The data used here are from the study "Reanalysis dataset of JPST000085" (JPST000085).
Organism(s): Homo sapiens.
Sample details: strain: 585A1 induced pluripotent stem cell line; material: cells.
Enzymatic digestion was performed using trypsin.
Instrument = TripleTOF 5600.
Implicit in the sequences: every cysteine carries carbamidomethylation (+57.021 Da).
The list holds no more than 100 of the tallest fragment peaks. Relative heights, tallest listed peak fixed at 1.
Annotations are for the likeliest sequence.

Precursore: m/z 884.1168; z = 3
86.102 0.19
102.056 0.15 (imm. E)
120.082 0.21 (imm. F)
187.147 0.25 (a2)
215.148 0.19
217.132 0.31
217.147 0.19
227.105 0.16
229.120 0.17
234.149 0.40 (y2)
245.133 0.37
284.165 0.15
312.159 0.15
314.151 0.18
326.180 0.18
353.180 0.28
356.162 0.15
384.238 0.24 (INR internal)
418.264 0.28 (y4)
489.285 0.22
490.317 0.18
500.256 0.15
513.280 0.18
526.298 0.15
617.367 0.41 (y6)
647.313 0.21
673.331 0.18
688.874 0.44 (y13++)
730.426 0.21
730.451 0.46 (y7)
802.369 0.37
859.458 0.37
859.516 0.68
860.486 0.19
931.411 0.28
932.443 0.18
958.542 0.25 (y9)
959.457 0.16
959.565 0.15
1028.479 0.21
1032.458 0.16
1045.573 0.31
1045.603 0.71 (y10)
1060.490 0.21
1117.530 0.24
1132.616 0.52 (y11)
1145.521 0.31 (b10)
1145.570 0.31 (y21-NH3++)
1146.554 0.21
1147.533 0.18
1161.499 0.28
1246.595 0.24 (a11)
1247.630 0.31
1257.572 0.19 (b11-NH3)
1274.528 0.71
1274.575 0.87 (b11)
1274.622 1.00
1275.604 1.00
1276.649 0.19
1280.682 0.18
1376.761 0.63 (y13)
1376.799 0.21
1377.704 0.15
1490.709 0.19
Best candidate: LTESINRDSEEPFSSVEIQAALSK
Certainty: highly likely, 90%
Formula: C113H184N30O43
Monoisotopic mass: 2649.3134 Da
Precursor mass error: +5.7 ppm
Matched intensity: 36%
Backbone bonds with an ion: 9 of 23
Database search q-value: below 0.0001
Taxon: Homo sapiens
Measured neutral mass: 2649.329 Da
Stretches of unproven order: L1-E10, P12-F13, V16-E17, Q19-A20, A21-L22, S23-K24